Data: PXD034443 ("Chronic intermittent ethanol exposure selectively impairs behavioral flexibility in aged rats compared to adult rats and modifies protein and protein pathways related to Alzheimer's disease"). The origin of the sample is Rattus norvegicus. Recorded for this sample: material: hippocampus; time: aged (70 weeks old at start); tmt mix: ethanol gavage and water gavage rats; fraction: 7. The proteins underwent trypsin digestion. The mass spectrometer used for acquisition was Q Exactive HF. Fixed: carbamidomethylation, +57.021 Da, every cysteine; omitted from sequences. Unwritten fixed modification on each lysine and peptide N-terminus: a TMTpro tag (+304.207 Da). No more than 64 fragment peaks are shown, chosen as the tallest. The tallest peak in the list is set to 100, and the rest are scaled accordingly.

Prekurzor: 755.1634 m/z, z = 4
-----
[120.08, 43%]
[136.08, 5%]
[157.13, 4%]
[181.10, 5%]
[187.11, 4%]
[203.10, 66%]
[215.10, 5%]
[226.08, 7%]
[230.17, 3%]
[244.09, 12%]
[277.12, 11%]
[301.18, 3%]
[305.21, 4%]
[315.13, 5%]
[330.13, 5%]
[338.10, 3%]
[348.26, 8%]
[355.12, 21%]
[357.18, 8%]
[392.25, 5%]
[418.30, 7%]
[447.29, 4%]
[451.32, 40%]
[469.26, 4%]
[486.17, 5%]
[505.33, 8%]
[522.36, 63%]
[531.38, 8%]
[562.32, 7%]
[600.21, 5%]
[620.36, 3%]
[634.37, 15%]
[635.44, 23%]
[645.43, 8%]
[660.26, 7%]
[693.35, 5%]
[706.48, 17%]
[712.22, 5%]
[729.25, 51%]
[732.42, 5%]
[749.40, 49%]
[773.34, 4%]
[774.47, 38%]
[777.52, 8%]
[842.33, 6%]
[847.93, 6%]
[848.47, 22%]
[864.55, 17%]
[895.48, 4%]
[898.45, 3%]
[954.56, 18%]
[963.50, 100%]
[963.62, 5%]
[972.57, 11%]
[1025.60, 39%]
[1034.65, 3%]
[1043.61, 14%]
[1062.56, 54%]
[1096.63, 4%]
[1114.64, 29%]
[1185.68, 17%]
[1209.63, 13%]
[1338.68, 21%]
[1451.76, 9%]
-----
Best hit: SLEDVDVFEINEAFAAVSAAIAK - 99%
Mods: only the fixed ones; Calculated mass: 3016.6254 Da; Bonds covered: 18 of 22; Observed mass: 3016.624 Da; Peptide ends: one end was not made by the enzyme; Stretches of unproven order: N11-A15
Assigned peaks: 963.50 is b6; 522.36 is y2; 1062.56 is b7; 749.40 is b4; 120.08 is F immonium; 451.32 is y1; 635.44 is y3; 848.47 is b5; 1338.68 is b9; 706.48 is y4; 864.55 is y6; 634.37 is b3; 1209.63 is b8; 244.09 is NE internal; 277.12 is FE internal; 1451.76 is b10; 777.52 is y5; 505.33 is b2; 357.18 is EIN internal; 226.08 is NE-18 internal; 330.13 is DVD internal; 315.13 is NEA internal; 215.10 is DV internal; 963.62 is y7; 392.25 is b1; 305.21 is cleaved tag; 187.11 is VS internal; 1034.65 is y8